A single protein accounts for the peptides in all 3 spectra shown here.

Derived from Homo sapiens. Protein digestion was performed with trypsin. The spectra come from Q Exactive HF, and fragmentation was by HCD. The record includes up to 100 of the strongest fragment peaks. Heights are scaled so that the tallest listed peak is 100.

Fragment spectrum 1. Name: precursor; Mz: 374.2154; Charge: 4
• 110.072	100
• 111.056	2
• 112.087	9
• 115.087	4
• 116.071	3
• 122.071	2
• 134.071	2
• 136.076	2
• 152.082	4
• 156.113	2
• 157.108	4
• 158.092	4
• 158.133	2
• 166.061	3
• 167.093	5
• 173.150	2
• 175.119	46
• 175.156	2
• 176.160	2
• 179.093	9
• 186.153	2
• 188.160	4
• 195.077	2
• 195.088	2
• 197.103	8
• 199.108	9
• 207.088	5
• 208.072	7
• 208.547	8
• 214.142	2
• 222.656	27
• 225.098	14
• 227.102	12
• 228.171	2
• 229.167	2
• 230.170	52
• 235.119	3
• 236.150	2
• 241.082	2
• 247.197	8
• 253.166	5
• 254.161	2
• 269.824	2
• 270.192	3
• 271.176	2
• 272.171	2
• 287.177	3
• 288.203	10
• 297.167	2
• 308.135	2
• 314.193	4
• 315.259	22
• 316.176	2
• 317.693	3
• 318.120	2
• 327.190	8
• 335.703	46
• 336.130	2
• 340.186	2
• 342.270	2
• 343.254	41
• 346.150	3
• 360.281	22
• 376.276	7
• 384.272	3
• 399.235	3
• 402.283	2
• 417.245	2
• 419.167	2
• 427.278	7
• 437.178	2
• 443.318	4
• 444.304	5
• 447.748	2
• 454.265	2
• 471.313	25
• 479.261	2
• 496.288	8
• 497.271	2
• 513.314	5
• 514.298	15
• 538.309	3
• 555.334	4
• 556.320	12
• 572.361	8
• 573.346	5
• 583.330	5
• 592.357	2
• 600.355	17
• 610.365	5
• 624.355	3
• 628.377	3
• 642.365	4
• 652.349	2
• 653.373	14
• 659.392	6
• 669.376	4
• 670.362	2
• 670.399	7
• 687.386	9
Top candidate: (tmt)-IQESHPELRR (prob. 99%)
Peak identities:
110.07: immonium H
112.09: immonium R-NH3
157.11: y1-H2O
158.09: y1-NH3
175.12: y1
197.10: int(SH-CO)
199.11: int(PE-CO)
207.09: int(SH-H2O)
214.14: y3-NH3 2+
222.66: y3 2+
225.10: int(SH)
227.10: int(PE)
230.17: cleaved tag
235.12: int(HP)
269.82: y6 3+
270.19: int(LR)
287.18: y4 2+
314.19: y2-NH3
315.26: a1
327.19: y5-NH3 2+
335.70: y5 2+
340.19: int(PEL)
343.25: b1
399.24: int(ELR)
427.28: y3-NH3
443.32: a2
444.30: y3
447.75: y7 2+
471.31: b2
496.29: int(PELR)
555.33: y4-H2O
556.32: y4-NH3
572.36: a3
573.35: y4
583.33: b3-NH3
600.36: b3
653.37: y5-NH3
659.39: a4
669.38: b4-H2O
670.36: b4-NH3
670.40: y5
687.39: b4

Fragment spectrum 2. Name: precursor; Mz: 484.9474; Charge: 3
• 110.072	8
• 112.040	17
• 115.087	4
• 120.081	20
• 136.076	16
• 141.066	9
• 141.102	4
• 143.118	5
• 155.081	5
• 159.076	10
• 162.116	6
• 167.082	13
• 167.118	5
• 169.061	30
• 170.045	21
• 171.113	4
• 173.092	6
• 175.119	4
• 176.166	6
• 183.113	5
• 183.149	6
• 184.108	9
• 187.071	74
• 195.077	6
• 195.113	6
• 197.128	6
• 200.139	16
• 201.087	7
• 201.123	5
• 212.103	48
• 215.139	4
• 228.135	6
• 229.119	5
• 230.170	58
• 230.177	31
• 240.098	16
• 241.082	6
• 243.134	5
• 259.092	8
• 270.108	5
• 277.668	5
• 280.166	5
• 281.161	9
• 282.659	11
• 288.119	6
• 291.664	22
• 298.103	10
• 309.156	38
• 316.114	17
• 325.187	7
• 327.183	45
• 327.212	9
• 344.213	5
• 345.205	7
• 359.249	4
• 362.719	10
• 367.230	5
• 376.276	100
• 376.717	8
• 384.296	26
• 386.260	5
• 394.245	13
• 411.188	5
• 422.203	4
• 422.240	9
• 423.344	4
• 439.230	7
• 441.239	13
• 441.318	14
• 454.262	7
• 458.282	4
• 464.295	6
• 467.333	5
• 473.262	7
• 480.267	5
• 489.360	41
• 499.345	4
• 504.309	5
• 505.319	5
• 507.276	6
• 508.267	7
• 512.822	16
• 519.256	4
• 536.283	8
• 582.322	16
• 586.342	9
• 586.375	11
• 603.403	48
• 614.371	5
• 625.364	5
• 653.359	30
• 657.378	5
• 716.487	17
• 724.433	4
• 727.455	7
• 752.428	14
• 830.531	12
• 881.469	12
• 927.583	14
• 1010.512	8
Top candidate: (ac)-SGELPPNINIK(tmt) (prob. 99%)
Peak identities:
159.08: a2
169.06: b2-H2O
187.07: b2
230.17: cleaved tag
288.12: a3
298.10: b3-H2O
309.16: int(PPN)
316.11: b3
325.19: int(PNI)
359.25: y1-NH3
376.28: y1
411.19: b4-H2O
422.24: int(LPPN)
439.23: int(PNIN)
464.30: y6 2+
489.36: y2
504.31: y7-NH3 2+
512.82: y7 2+
536.28: int(PPNIN)
586.38: y3-NH3
603.40: y3
716.49: y4
830.53: y5
927.58: y6

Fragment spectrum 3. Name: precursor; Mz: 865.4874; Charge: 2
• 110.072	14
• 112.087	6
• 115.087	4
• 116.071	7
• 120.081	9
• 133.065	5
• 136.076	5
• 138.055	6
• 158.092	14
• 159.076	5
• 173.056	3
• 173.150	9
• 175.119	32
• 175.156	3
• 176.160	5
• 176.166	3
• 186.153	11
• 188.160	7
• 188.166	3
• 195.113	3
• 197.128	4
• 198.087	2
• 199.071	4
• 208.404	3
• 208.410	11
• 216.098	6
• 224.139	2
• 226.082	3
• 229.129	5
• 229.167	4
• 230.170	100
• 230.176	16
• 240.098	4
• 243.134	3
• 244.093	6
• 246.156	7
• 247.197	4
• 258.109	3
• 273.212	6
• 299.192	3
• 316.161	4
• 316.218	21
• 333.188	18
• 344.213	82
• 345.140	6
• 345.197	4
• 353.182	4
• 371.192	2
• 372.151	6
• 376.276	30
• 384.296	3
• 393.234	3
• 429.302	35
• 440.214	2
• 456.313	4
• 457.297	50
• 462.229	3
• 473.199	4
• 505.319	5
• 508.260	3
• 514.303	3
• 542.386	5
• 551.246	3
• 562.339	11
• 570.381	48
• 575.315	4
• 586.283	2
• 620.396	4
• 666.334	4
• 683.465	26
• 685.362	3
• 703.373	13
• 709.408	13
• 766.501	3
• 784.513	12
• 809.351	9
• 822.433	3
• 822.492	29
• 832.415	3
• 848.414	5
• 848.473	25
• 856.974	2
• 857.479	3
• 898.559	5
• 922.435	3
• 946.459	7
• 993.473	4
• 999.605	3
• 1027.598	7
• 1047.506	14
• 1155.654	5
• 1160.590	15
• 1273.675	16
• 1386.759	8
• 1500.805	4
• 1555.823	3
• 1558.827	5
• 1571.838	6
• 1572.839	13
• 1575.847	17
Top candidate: (tmt)-NILLTNEQLESAR (prob. 99%)
Peak identities:
112.09: immonium R-NH3
158.09: y1-NH3
159.08: int(SA)
175.12: y1
198.09: int(TN-H2O)
216.10: int(TN)
226.08: int(NE-H2O)
229.13: y2-NH3
230.17: cleaved tag
240.10: int(EQ-H2O)
243.13: int(LE)
244.09: int(NE)
246.16: y2
258.11: int(EQ)
316.16: y3-NH3
316.22: a1
333.19: y3
344.21: b1
345.14: int(TNE)
353.18: int(EQL-H2O)
371.19: int(EQL)
372.15: int(NEQ)
429.30: a2
457.30: b2
462.23: y4
473.20: int(TNEQ)
542.39: a3
570.38: b3
575.32: y5
683.47: b4
685.36: y6-H2O
703.37: y6
766.50: b5-H2O
784.51: b5
832.42: y7
856.97: prec-NH3 2+
857.48: prec-NH3 2+ iso1
898.56: b6
946.46: y8
999.61: a7
1027.60: b7
1047.51: y9
1155.65: b8
1160.59: y10
1273.68: y11
1386.76: y12

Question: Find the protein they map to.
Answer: Sideroflexin-1 (SFXN1, Q9H9B4).

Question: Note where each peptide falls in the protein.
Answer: SGELPPNINIK (2-12), NILLTNEQLESAR (36-48), IQESHPELRR (306-315).

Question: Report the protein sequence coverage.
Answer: 11%, that is 34 of 322 residues.